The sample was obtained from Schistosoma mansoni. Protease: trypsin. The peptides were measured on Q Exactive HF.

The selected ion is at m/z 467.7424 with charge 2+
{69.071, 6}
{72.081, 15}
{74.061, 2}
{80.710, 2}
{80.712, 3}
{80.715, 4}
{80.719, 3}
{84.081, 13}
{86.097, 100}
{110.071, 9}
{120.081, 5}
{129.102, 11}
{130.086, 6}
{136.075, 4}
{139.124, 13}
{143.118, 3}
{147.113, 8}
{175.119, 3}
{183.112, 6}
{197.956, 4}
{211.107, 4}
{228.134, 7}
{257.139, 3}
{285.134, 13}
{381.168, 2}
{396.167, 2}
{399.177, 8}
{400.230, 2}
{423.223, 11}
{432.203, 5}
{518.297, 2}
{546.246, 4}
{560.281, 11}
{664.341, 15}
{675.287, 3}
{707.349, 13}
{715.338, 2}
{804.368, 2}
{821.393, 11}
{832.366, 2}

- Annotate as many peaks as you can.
  147.113 y_1 | 423.223 y_3 | 560.281 y_4 | 707.349 y_5 | 821.393 y_6 | 228.134 b_2 | 129.102 y_1-H2O | 130.086 y_1-NH3 | 804.368 y_6-NH3 | 211.107 b_2-NH3 | 257.139 FH-CO internal | 285.134 FH internal | 399.177 NFH internal | 432.203 FHF internal | 546.246 NFHF internal | 84.081 K-NH3 immonium | 86.097 L/I immonium | 110.071 H immonium | 120.081 F immonium

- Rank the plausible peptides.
  INFHFEK
Estimated confidence: 0.99

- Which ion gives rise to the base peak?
  The ion L/I immonium accounts for m/z 86.097: the immonium ion of leucine or isoleucine.